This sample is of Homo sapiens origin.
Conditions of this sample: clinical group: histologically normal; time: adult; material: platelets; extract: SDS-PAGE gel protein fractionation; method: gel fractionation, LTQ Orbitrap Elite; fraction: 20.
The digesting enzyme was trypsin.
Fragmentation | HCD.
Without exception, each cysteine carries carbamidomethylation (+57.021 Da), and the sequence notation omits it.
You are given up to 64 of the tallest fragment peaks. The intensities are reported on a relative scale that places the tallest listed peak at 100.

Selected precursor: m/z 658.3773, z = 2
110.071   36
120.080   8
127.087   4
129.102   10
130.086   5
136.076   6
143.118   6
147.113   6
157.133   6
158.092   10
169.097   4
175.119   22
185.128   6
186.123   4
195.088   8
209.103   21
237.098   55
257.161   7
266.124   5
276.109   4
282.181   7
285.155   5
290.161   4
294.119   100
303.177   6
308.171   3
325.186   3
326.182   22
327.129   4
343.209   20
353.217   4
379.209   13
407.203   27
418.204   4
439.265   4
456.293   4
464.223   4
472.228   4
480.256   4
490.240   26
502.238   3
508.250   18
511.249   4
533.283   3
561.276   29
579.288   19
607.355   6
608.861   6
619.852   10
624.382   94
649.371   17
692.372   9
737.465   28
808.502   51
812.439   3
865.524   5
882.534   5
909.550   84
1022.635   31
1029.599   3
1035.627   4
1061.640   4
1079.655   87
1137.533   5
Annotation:
- 175.12: y1 +R
- 343.21: y3 +PA
- 456.29: y4 +L
- 624.38: y6 +PA
- 737.47: y7 +L
- 808.50: y8 +A
- 909.55: y9 +T
- 1022.64: y10 +L
- 1079.66: y11 +G
- 608.86: y12++ +H
- 237.10: b2 +[Acetyl]-GH
- 294.12: b3 +G
- 407.20: b4 +L
- 508.25: b5 +T
- 579.29: b6 +A
- 692.37: b7 +L
- 158.09: y1-NH3
- 326.18: y3-NH3
- 439.27: y4-NH3
- 607.36: y6-NH3
- 1061.64: y11-H2O
- 276.11: b3-H2O
- 490.24: b5-H2O
- 561.28: b6-H2O
- 209.10: a2
- 266.12: a3
- 379.21: a4
- 480.26: a5
- 649.37: p-H2O++
- 157.13: int. AL-CO
- 169.10: int. PA
- 185.13: int. AL
- 195.09: int. HG
- 282.18: int. ALP
- 308.17: int. HGL
- 353.22: int. ALPA
- 110.07: immonium H
Peptide: [Acetyl]-GHGLTALPALPAR
Conf.: 99%
Modifications: acetylation on the N-terminus
Calculated mass: 1314.7408 Da
Precursor error: -0.6 ppm
Intensity explained: 87%
From protein: Platelet glycoprotein IX (GP9, P14770)
Location: 40-52
Taxon: Homo sapiens
Stretches of unproven order: P8-A9, P11-A12